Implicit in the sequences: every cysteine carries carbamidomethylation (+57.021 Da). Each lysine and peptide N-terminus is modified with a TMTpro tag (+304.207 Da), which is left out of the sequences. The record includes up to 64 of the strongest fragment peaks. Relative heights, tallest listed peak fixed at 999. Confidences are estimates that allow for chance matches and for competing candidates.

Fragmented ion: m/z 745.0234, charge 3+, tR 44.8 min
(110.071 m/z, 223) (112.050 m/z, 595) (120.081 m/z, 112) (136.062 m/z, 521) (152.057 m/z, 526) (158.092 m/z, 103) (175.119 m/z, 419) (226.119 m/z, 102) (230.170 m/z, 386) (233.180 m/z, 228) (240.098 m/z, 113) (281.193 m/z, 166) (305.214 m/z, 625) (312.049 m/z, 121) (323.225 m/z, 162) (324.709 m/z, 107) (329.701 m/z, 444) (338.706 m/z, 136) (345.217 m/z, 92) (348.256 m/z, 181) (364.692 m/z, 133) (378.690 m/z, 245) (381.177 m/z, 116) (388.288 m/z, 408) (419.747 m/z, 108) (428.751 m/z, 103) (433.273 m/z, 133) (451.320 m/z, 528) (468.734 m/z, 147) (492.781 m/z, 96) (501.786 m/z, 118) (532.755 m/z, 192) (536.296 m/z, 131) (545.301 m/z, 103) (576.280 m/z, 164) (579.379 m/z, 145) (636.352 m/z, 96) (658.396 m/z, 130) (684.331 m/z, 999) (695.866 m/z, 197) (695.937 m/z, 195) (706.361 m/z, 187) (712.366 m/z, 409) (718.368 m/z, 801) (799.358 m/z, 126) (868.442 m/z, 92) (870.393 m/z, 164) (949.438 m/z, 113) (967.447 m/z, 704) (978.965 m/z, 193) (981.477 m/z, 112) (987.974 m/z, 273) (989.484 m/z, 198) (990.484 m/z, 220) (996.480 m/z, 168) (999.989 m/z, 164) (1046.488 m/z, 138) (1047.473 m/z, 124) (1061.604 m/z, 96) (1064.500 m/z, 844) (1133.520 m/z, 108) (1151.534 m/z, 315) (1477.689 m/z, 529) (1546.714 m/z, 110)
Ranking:
  QRS(ph)PTQSPPADTSFSSR (0.99)
PTMs: phosphorylation on S3
Monoisotopic mass: 2232.0497 Da
Mass error: -0.6 ppm
Explained intensity: 48%
Protein's organism: Homo sapiens
Measured neutral mass: 2232.048 Da
Order not shown by the fragments: R2-S3, P4-Q6, T12-S16
Peak assignments:
175.12,y1
684.33,y6
799.36,y7
870.39,y8
967.45,y9
1064.50,y10
532.76,y10^2
1151.53,y11
1477.69,y14
433.27,b1
378.69,b3^2
158.09,y1-NH3
949.44,y9-H2O
1046.49,y10-H2O
1047.47,y10-NH3
1133.52,y11-H2O
1546.71,y15-H3PO4
658.40,b3-H3PO4
329.70,b3-H3PO4^2
428.75,b5-H3PO4^2
468.73,b5-H2O^2
492.78,b6-H3PO4^2
536.30,b7-H3PO4^2
712.37,p-H3PO4^3
381.18,int(PPAD)
120.08,F immonium
305.21,tag ion

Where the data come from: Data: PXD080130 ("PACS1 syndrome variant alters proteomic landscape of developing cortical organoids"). Species of origin: Homo sapiens. The digesting enzyme was trypsin. Recorded with HCD fragmentation (instrument: Orbitrap Fusion Lumos).